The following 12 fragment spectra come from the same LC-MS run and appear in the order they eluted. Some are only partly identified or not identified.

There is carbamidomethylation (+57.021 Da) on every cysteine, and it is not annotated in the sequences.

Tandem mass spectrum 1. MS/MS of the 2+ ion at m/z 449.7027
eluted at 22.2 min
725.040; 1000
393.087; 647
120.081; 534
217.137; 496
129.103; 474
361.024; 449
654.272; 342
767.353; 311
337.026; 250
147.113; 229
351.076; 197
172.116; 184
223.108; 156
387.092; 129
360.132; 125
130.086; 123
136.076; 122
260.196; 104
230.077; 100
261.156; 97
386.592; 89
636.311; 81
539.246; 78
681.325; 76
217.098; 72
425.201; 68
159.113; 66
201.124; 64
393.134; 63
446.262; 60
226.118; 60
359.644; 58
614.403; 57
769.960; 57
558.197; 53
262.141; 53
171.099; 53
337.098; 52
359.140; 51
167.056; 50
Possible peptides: {"MIDNYDK": "very high"}
Formula: C38H59N9O14S | Precursor mass error: +0.7 ppm | Matched intensity: 31% | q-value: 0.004
Peak labels: 129.103 = y1-H2O; 130.086 = y1-NH3; 136.076 = imm Y; 147.113 = y1; 217.137 = a2; 262.141 = y2; 425.201 = y3; 539.246 = y4; 654.272 = y5; 767.353 = y6

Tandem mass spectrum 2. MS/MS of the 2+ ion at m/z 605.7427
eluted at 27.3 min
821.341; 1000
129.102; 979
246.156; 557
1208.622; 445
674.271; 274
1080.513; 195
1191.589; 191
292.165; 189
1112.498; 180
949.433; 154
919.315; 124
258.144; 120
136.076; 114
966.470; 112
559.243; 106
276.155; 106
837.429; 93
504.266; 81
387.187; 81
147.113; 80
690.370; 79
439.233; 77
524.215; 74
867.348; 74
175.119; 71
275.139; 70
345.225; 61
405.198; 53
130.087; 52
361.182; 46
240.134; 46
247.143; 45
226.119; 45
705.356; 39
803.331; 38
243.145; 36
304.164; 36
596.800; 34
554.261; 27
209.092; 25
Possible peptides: unassigned
Some peaks fit a peptide that may have been co-isolated: KNEFSVVEEK, 2+, precursor 604.81. Ions: 147.113 = y1; 243.145 = b2; 276.155 = y2; 405.198 = y3; 504.266 = y4; 690.370 = y6; 705.356 = b6; 1080.513 = y9

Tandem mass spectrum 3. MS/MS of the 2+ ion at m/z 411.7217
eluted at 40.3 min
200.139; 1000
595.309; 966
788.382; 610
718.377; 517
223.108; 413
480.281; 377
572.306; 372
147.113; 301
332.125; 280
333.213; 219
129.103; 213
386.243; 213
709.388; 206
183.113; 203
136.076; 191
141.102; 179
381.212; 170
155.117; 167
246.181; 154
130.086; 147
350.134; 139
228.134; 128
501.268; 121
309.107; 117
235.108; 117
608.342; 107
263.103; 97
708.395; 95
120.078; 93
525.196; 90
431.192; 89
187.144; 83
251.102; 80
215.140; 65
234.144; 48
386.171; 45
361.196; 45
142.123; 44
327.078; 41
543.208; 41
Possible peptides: {"NIDFSVK": "very high"}
Formula: C37H59N9O12 | Precursor mass error: +0.6 ppm | Matched intensity: 49% | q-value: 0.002
Peak labels: 129.103 = y1-H2O; 130.086 = y1-NH3; 147.113 = y1; 200.139 = a2; 228.134 = b2; 235.108 = internal FS; 246.181 = y2; 263.103 = internal DF; 332.125 = internal DFS-H2O; 333.213 = y3; 350.134 = internal DFS; 480.281 = y4; 595.309 = y5; 708.395 = y6

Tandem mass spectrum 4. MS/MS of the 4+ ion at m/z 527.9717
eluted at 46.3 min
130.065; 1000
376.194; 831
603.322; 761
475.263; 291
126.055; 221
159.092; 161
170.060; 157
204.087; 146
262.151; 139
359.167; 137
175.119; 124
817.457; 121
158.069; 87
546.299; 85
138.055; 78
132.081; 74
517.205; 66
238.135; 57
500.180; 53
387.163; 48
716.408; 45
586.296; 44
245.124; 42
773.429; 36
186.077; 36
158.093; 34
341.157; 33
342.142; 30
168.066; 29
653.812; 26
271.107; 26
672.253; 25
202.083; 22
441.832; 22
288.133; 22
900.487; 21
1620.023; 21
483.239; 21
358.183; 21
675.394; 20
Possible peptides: unknown

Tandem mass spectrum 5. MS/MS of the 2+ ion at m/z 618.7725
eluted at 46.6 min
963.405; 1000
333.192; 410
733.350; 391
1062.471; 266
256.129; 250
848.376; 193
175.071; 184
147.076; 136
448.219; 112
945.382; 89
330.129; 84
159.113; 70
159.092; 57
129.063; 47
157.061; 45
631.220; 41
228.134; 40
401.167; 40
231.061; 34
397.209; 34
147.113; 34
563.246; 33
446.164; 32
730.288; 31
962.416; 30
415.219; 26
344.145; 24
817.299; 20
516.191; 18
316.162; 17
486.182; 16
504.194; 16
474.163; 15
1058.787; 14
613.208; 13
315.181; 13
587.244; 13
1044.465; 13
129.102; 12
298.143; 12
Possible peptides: {"SSVYFDEFDK": "very low"}
Peak labels: 129.102 = y1-H2O; 147.076 = a2; 147.113 = y1; 157.061 = b2-H2O; 175.071 = b2; 256.129 = b3-H2O; 945.382 = y7-H2O; 963.405 = y7; 1044.465 = y8-H2O; 1062.471 = y8
Looks chimeric with: SSVNDIGDDWK, 2+, precursor 618.28. Ions: 333.192 = y2; 448.219 = y3; 563.246 = y4; 733.350 = y6; 848.376 = y7; 962.416 = y8

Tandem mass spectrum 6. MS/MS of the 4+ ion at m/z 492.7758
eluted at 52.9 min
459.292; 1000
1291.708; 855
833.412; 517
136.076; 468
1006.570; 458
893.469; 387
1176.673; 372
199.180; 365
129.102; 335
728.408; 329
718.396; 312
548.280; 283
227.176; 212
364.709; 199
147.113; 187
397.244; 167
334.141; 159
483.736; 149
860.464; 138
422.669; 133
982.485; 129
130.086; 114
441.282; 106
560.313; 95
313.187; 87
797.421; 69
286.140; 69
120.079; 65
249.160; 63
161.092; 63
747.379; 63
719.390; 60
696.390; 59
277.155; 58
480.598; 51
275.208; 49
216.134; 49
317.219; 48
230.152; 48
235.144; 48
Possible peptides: {"ILSTYVDGIIYRDPSKK": "very high"}
Formula: C90H146N22O27 | Precursor mass error: +0.7 ppm | Matched intensity: 65% | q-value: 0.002
Peak labels: 129.102 = y1-H2O; 130.086 = y1-NH3; 136.076 = imm Y; 147.113 = y1; 199.180 = a2; 216.134 = internal SK; 227.176 = b2; 230.152 = y4++; 249.160 = internal IY-CO; 275.208 = y2; 277.155 = internal IY; 286.140 = internal DGI; 313.187 = internal PSK; 397.244 = b4-H2O; 441.282 = y4-H2O; 459.292 = y4; 548.280 = internal IYRD; 560.313 = b5-H2O; 1006.570 = y8; 1176.673 = y10; 1291.708 = y11

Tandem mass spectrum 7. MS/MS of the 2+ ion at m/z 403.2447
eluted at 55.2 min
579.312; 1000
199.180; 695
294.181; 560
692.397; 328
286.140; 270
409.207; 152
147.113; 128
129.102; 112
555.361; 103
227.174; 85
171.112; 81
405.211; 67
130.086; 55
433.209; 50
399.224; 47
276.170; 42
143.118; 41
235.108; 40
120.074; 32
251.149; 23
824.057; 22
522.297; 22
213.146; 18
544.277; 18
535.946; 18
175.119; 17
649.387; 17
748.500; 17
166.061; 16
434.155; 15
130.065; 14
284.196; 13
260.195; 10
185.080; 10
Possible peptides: {"IIGIDFK": "high"}
Formula: C39H64N8O10 | Precursor mass error: +0.4 ppm | Matched intensity: 89% | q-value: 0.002
Peak labels: 129.102 = y1-H2O; 130.086 = y1-NH3; 143.118 = internal IG-CO; 147.113 = y1; 171.112 = internal IG; 199.180 = a2; 227.174 = b2; 276.170 = y2-H2O; 284.196 = b3; 286.140 = internal GID; 294.181 = y2; 399.224 = internal IGID; 409.207 = y3; 433.209 = internal GIDF; 522.297 = y4; 579.312 = y5; 692.397 = y6

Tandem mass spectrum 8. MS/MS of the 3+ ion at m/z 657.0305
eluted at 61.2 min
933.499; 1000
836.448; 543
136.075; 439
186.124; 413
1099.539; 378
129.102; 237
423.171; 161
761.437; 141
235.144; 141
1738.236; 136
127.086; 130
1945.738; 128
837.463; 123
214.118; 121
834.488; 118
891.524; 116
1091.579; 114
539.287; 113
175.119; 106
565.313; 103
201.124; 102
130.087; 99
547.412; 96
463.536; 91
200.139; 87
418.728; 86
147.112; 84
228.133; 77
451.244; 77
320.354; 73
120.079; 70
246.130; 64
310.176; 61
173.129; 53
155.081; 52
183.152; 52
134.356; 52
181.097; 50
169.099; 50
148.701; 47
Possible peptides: {"INLHSITVTGPPLSGTFSK": "high"}
Formula: C89H145N23O27 | Precursor mass error: +0.8 ppm | Matched intensity: 48% | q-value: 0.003
Peak labels: 120.079 = imm F; 127.086 = internal GP-CO; 129.102 = y1-H2O; 130.087 = y1-NH3; 147.112 = y1; 155.081 = internal GP; 173.129 = internal SI-CO; 200.139 = a2; 201.124 = internal SI; 228.133 = b2; 418.728 = y8++; 539.287 = y5; 565.313 = b5; 836.448 = y8; 933.499 = y9; 1091.579 = y11

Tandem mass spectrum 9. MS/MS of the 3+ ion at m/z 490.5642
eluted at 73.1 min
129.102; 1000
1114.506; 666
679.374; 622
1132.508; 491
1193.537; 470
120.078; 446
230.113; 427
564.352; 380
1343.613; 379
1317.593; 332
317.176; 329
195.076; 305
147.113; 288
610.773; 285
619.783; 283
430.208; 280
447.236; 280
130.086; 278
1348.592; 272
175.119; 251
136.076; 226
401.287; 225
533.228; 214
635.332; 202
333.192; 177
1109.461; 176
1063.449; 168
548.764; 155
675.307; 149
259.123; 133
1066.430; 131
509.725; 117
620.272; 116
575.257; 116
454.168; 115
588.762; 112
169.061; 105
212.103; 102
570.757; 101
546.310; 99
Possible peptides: no reliable match

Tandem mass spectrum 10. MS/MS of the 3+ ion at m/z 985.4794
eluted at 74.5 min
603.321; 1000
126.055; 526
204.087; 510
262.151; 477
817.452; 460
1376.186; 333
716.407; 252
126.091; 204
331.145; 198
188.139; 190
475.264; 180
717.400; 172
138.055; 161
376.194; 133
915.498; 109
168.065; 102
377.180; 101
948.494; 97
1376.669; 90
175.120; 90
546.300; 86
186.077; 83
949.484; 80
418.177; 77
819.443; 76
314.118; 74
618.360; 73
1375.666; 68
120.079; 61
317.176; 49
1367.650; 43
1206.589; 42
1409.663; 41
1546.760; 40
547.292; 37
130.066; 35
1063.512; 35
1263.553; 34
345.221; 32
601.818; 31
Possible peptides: unidentified

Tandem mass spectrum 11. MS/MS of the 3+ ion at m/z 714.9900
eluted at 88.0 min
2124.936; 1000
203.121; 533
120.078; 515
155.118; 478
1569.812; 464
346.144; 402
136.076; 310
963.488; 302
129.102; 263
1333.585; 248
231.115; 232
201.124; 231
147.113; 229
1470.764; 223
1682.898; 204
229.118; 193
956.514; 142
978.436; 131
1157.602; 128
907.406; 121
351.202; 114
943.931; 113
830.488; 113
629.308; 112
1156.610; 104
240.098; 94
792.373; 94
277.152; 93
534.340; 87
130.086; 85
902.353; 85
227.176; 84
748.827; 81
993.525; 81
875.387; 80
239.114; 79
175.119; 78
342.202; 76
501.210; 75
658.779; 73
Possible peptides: {"QQFDDREFVADYFMGFK": "high"}
Formula: C99H135N23O29S | Precursor mass error: -1.6 ppm | Matched intensity: 28% | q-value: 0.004
Peak labels: 129.102 = y1-H2O; 130.086 = y1-NH3; 136.076 = imm Y; 147.113 = y1; 239.114 = b2-H2O; 240.098 = b2-NH3; 277.152 = y2-NH3; 351.202 = y3; 501.210 = b4-H2O; 629.308 = y5; 748.827 = b12-H2O++; 792.373 = y6; 907.406 = y7; 943.931 = y15++; 978.436 = y8; 1333.585 = b11-H2O
Looks chimeric with: VMDIIVNSLYTDKDVFLR, 3+, precursor 714.38. Ions: 175.119 = y1; 231.115 = b2; 346.144 = b3; 534.340 = y4; 1470.764 = y12; 1682.898 = y14

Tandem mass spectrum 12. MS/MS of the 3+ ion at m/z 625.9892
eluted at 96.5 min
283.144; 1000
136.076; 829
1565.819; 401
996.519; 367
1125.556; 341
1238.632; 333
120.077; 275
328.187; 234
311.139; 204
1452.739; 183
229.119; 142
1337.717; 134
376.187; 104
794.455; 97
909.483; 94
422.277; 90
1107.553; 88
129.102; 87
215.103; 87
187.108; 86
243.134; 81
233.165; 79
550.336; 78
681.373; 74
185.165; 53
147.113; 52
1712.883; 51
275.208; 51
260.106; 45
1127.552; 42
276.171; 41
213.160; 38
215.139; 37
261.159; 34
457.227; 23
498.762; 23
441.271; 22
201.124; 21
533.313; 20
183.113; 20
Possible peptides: none found

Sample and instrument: Sampled organism(s): Plasmodium falciparum 3D7. Saponin-lysed parasites; YnMyr-labelled proteins clicked to AzTB biotin, neutravidin-enriched, reduced, alkylated, on-bead trypsin digested, StageTip desalted; nanoLC C18 50 cm, Q Exactive DDA HCD, label-free quantification. Recorded for this sample: strain: 3D7; material: schizont-stage parasites (saponin-lysed infected erythrocytes); treatment: vehicle (DMSO); time: 11 hours labelling, 34 to 45 hours post-invasion; medium: RPMI 1640 with Albumax II; extract: YnMyr-labelled proteins, neutravidin enriched. Digestion: trypsin. The spectra were recorded on Q Exactive.